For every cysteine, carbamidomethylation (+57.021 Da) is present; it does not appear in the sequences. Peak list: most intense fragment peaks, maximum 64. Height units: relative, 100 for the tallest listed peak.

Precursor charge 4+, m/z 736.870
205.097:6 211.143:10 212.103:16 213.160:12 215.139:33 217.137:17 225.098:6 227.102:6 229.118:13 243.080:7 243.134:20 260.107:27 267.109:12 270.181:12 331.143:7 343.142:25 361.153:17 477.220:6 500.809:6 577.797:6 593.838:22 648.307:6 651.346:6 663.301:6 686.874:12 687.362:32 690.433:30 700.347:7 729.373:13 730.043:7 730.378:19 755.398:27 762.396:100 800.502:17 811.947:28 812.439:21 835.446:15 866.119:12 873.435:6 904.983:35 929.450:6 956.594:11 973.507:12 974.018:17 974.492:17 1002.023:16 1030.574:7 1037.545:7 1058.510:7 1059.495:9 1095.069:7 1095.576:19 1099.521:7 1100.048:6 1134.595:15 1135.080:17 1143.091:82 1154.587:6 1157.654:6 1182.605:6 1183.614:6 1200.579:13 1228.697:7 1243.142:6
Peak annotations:
y6	690.433
y9	1030.574
y10++	593.838
y11++	651.346
y12++	686.874
y13++	755.398
y14++	811.947
y15++	904.983
y16++	973.507
y17++	1002.023
y18++	1037.545
y19+++	730.043
y20++	1143.091
y20+++	762.396
y22++	1243.142
b3	331.143
y20-NH3++	1134.595
y21-H2O++	1183.614
PN internal	212.103
QM internal	260.107
PNAGH internal	477.220
PNAGHW internal	663.301
Match: AQMQ[Deamidated]TVPNAGHWIHADRPQDFIAAIR 0.55; or AQ[Deamidated]MQTVPNAGHWIHADRPQDFIAAIR 0.30; or AQMQTVPNAGHWIHADRPQDFIAAIR as its M+1 isotope 0.10
Organism: Homo sapiens

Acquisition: Species of origin: Homo sapiens. Recorded for this sample: material: colon mucosa biopsy (sigmoid); clinical group: healthy control; method: nanoLC C18, Q Exactive Plus, positive DDA, label-free. The proteins had been digested by trypsin. Ions fragmented via HCD.